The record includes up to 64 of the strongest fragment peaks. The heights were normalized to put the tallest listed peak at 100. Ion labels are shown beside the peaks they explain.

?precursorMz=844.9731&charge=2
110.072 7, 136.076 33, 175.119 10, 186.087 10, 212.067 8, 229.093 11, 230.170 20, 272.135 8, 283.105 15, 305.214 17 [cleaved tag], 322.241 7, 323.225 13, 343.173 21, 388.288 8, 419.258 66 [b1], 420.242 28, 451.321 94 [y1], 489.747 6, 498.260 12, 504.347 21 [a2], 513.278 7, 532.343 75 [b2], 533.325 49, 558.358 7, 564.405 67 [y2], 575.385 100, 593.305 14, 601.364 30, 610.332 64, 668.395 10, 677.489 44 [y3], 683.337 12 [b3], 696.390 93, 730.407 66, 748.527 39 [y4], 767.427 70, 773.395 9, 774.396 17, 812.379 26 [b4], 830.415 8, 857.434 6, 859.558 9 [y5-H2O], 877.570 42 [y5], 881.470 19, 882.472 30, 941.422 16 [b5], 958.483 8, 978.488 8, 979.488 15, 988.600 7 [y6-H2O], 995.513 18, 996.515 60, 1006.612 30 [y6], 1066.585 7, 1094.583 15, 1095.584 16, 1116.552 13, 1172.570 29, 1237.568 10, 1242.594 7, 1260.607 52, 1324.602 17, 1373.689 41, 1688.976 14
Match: [TMTpro]-NLC[Trioxidation]EEALLK[TMTpro] (90%)
Formula: C60[13C]14H127N13[15N]4O24S | Theoretical neutral mass: 1687.9312 Da | Matched intensity: 33% | Protein match: Armadillo repeat-containing protein 1 (ARMC1, Q9NVT9) | Protein positions: 159-167 | Species: Homo sapiens | Neutral mass: 1687.932 Da

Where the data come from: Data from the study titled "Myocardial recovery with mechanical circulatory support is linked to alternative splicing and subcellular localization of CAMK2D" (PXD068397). Organism of origin: Homo sapiens. Digest: trypsin. For these measurements the instrument was Q Exactive HF-X. Charge deconvolution was applied to those fragments whose charge was readable.